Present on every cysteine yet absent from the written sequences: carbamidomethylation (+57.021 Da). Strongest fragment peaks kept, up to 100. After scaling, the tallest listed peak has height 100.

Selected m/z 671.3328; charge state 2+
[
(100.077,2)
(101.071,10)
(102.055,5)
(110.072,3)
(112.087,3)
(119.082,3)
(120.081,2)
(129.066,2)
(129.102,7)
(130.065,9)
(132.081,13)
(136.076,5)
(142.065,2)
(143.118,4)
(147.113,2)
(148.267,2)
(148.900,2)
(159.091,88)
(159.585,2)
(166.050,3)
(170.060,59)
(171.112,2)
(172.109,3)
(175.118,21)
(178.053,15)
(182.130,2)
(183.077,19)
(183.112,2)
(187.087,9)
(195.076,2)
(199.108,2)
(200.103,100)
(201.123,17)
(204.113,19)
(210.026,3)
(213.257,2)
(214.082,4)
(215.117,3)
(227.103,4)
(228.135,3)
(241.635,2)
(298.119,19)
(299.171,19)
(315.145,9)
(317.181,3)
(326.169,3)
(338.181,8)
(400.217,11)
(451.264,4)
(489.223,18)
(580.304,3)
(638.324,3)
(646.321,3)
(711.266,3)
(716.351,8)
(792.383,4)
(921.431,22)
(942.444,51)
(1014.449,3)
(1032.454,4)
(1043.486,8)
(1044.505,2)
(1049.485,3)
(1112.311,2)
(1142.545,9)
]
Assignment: AQVTPEVQPGCR
Est. probability: 99%
Modifications: only the fixed ones | Chemical formula: C55H92N18O19S | Theoretical neutral mass: 1340.6507 Da | Mass error: +0.3 ppm | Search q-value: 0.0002 | Source protein: Contactin-associated protein-like 4 (CNTNAP4, Q9C0A0)
Matched peaks: 101.07 [imm(Q)], 102.06 [imm(E)], 112.09 [imm(R-NH3)], 172.11 [a2], 175.12 [y1], 183.08 [b2-NH3], 200.10 [b2], 299.17 [b3], 326.17 [PEV internal], 400.22 [b4], 489.22 [y4], 716.35 [y6], 942.44 [y8], 1043.49 [y9]

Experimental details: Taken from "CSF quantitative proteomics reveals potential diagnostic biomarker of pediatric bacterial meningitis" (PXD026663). Sample organism: Homo sapiens. Label-free proteomics of cerebrospinal fluid from children with bacterial meningitis, viral meningitis and non-infected hospital controls. The aim is to find proteins that distinguish bacterial meningitis from the other groups as diagnostic biomarkers. Sample conditions: material: cerebrospinal fluid. Proteolysis: trypsin. MS instrument: Q Exactive. Multiply charged fragments may be listed at their singly charged m/z, since the data were charge-deconvoluted.